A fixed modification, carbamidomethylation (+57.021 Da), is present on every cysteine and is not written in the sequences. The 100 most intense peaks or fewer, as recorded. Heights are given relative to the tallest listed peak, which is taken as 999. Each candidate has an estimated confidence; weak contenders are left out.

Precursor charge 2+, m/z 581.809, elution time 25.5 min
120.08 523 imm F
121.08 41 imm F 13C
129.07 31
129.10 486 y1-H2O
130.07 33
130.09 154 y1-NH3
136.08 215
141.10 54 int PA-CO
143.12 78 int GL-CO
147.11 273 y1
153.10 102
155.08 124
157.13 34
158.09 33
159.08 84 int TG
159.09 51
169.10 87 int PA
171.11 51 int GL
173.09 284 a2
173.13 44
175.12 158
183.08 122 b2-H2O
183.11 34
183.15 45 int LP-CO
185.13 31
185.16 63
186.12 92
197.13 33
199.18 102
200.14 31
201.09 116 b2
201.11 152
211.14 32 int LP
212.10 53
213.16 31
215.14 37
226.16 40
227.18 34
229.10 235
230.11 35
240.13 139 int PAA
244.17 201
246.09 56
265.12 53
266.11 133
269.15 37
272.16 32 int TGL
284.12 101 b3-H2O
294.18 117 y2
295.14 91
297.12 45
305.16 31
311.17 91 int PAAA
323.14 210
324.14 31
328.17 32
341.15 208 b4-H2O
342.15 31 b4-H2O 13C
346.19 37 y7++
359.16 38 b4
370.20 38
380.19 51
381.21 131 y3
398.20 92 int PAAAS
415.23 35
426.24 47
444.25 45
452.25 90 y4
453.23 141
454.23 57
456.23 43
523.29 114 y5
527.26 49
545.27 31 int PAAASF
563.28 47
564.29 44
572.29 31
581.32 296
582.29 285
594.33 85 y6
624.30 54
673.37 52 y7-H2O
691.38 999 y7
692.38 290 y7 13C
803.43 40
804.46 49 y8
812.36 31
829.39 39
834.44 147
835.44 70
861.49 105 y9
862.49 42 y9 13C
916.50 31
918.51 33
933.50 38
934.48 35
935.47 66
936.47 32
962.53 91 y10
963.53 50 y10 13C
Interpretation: EATGLPAAASFK - almost certain
Modified residues: none; Elemental formula: C52H83N13O17; Monoisotopic mass: 1161.6030 Da; Matched intensity: 54%; Backbone bonds with an ion: 10 of 11; Precursor neutral mass: 1161.603 Da

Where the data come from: Proteolysis was carried out with trypsin. Fragmentation was carried out by HCD, with Q Exactive HF as the instrument.